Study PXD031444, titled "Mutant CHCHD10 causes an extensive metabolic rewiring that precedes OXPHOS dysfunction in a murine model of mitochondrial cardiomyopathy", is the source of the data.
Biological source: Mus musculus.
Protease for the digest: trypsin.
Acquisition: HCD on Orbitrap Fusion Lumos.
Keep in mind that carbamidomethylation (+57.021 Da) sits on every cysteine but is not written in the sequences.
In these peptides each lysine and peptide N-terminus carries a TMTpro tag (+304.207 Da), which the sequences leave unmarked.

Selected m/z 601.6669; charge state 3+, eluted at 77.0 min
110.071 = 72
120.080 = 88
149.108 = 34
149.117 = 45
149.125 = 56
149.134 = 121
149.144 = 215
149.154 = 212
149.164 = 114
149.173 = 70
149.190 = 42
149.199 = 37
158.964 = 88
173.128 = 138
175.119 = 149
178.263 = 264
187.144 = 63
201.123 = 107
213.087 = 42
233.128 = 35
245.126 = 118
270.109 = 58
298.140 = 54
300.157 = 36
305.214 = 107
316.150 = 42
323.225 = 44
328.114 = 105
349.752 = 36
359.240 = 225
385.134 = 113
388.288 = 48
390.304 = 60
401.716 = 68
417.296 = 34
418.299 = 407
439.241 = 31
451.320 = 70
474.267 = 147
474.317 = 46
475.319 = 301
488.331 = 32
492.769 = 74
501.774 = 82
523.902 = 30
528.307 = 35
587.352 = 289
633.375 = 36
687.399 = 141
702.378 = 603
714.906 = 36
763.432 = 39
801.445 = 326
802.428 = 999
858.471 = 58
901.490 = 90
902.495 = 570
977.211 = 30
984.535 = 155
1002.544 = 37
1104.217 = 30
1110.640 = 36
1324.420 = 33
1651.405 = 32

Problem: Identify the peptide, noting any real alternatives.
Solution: LGPDDVTVDIDAIR
ID confidence: 99%
Other possibilities: none in contention

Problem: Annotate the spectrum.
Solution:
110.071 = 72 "none"
120.080 = 88 "none"
149.108 = 34 "none"
149.117 = 45 "none"
149.125 = 56 "none"
149.134 = 121 "none"
149.144 = 215 "none"
149.154 = 212 "none"
149.164 = 114 "none"
149.173 = 70 "none"
149.190 = 42 "none"
149.199 = 37 "none"
158.964 = 88 "none"
173.128 = 138 "int. VT-CO"
175.119 = 149 "y1"
178.263 = 264 "none"
187.144 = 63 "none"
201.123 = 107 "int. VT"
213.087 = 42 "int. PD"
233.128 = 35 "none"
245.126 = 118 "none"
270.109 = 58 "int. GPD"
298.140 = 54 "int. DVT-H2O"
300.157 = 36 "int. IDA"
305.214 = 107 "cleaved tag"
316.150 = 42 "int. DVT"
323.225 = 44 "none"
328.114 = 105 "int. PDD"
349.752 = 36 "none"
359.240 = 225 "y3"
385.134 = 113 "int. GPDD"
388.288 = 48 "none"
390.304 = 60 "a1"
401.716 = 68 "none"
417.296 = 34 "none"
418.299 = 407 "b1"
439.241 = 31 "none"
451.320 = 70 "none"
474.267 = 147 "y4"
474.317 = 46 "none"
475.319 = 301 "b2"
488.331 = 32 "none"
492.769 = 74 "y9-NH3^2"
501.774 = 82 "none"
523.902 = 30 "none"
528.307 = 35 "none"
587.352 = 289 "y5"
633.375 = 36 "none"
687.399 = 141 "b4"
702.378 = 603 "y6"
714.906 = 36 "none"
763.432 = 39 "none"
801.445 = 326 "y7"
802.428 = 999 "b5"
858.471 = 58 "none"
901.490 = 90 "b6"
902.495 = 570 "y8"
977.211 = 30 "none"
984.535 = 155 "b7-H2O"
1002.544 = 37 "b7"
1104.217 = 30 "none"
1110.640 = 36 "none"
1324.420 = 33 "none"
1651.405 = 32 "none"

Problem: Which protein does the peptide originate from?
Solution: Ubiquitin-protein ligase E3A (Ube3a, O08759), residues 222 to 235.